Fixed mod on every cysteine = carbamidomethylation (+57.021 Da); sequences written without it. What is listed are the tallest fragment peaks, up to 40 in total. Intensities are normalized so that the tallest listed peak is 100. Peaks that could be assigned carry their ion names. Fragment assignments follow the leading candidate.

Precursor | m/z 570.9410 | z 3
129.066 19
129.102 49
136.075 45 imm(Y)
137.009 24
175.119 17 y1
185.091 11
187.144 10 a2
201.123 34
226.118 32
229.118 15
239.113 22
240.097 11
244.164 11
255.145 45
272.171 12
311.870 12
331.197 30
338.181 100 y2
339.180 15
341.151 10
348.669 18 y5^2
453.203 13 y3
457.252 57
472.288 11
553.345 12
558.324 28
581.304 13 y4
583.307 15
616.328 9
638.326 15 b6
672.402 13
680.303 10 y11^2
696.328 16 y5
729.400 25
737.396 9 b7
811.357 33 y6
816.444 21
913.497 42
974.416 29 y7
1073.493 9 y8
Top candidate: ITHTGQVYDDKDYR
Reliability: 99%
Theoretical neutral mass: 1709.8009 Da
Intensity explained: 37%
Residues the ladder does not order: I1-H3, T4-Q6

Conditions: The study's record names Macaca mulatta and Rattus norvegicus. Conditions of this sample: material: dorsolateral prefrontal cortex; time: 25.3 years of age; age group: aged; extract: heat-stable fraction, total lysate (unenriched). Digestion was done with trypsin. MS/MS acquired on Q Exactive.